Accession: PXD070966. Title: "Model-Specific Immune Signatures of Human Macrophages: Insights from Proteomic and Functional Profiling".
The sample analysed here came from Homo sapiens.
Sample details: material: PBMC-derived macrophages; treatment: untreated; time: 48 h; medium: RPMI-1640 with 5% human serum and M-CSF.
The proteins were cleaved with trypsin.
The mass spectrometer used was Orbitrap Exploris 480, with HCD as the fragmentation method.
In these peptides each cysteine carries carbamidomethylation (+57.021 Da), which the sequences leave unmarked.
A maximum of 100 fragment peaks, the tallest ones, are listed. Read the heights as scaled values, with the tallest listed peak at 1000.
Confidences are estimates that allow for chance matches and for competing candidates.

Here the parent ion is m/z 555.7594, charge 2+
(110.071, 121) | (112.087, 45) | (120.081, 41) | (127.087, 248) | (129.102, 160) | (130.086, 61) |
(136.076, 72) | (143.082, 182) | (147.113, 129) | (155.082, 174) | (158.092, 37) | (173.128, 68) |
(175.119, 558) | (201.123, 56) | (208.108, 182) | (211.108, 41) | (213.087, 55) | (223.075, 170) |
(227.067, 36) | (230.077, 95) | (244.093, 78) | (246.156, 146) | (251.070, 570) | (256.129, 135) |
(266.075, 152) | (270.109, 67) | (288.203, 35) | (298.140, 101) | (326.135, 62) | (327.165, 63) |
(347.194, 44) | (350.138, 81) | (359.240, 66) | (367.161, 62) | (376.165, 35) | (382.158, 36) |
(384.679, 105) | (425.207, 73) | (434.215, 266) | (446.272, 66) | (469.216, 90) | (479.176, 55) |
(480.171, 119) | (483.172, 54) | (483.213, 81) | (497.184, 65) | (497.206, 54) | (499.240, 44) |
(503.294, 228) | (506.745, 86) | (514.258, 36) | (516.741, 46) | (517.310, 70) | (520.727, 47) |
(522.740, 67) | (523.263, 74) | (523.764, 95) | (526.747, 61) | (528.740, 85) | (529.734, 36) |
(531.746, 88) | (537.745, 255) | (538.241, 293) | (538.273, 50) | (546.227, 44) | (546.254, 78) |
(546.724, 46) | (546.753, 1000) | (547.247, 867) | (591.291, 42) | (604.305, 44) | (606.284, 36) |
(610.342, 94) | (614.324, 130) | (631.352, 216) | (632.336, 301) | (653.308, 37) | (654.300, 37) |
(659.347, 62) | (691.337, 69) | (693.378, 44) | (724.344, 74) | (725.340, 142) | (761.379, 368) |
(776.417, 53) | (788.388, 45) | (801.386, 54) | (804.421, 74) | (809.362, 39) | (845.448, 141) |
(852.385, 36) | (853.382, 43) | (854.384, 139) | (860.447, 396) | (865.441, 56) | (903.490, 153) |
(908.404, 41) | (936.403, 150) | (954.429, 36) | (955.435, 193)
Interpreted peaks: 175.119 = y1 +R | 288.203 = y2 +L | 446.272 = y4 +TG | 503.294 = y5 +G | 632.336 = y6 +E | 761.379 = y7 +E | 860.447 = y8 +V | 251.070 = b2 +SM[Dioxidation] | 350.138 = b3 +V | 479.176 = b4 +E | 936.403 = b9 | 158.092 = y1-NH3 | 614.324 = y6-H2O | 223.075 = a2 | 908.404 = a9 | 546.753 = prec-H2O^2 | 547.247 = prec-NH3^2 | 112.087 = Imm-R-NH3
Candidates:
- SM[Dioxidation]VEEGTGLR (confidence 0.85)
Modifications: dioxidation on M2; Elemental formula: C43H75N13O19S; Calculated monoisotopic mass: 1109.5023 Da; Explained intensity: 41%; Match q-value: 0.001; Taxon: Homo sapiens; Neutral mass: 1109.504 Da; Residues the ladder does not order: S1-M2, T7-G8